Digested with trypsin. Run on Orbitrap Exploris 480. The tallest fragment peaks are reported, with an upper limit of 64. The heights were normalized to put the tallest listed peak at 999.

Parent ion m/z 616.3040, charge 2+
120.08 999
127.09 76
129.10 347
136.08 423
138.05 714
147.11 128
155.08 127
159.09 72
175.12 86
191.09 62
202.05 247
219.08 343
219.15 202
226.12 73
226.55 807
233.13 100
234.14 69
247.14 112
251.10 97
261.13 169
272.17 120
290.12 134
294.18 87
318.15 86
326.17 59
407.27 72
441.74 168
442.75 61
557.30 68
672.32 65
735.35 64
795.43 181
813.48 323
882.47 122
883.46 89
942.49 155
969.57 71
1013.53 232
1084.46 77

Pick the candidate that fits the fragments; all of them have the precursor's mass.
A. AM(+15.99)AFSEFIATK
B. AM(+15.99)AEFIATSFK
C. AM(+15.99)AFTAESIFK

Best fit: C
Matched b and y ion counts: 6 for A, 6 for B and 8 for C.

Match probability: 0.99
Assignments: 120.08 is imm. F, 129.10 is y1-H2O, 147.11 is y1, 155.08 is b2-CH4SO, 191.09 is a2, 219.08 is b2, 226.12 is b3-CH4SO, 290.12 is b3, 294.18 is y2, 407.27 is y3, 795.43 is y7, 942.49 is y8, 1013.53 is y9